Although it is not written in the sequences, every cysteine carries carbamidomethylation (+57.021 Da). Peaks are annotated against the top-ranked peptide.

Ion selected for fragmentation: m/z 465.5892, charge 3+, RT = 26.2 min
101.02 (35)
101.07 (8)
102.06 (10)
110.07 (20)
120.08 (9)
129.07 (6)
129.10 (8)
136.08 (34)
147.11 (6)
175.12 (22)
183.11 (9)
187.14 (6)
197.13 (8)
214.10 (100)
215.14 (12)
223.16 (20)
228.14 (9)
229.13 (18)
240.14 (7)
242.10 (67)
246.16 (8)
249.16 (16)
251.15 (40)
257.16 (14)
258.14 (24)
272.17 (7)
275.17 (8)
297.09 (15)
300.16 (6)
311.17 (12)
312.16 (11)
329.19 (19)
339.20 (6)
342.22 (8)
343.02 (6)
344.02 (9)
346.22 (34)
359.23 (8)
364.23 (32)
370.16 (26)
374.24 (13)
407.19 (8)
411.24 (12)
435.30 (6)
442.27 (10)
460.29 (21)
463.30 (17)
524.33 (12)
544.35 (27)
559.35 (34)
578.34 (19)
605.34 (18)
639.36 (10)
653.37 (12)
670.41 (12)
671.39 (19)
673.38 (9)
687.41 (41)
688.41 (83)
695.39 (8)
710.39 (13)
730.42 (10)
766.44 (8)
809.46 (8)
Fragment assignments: 101.07: Q immonium, 102.06: E immonium, 110.07: H immonium, 129.10: y1-H2O, 147.11: y1, 223.16: a2, 251.15: b2, 257.16: y2-H2O, 258.14: y2-NH3, 275.17: y2, 300.16: EGL internal, 346.22: b3-H2O, 364.23: b3, 374.24: y3, 463.30: b4, 544.35: y5, 578.34: b5, 673.38: y6, 730.42: y7
Interpretation: HLLVDSGEGLVQK
Conf.: fairly confident
Formula: C61H103N17O20 | Calculated monoisotopic mass: 1393.7565 Da | Bond coverage: 10 of 12 | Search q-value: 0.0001 | Species: Oryctolagus cuniculus | Precursor neutral mass: 1393.746 Da | Residues whose order the peaks leave open: H1-L2, G9-L10

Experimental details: Organism: Oryctolagus cuniculus cuniculus. Experimental condition: strain: paternal line R; material: spermatozoa. Digestion was done with trypsin. Which instrument? TripleTOF 5600.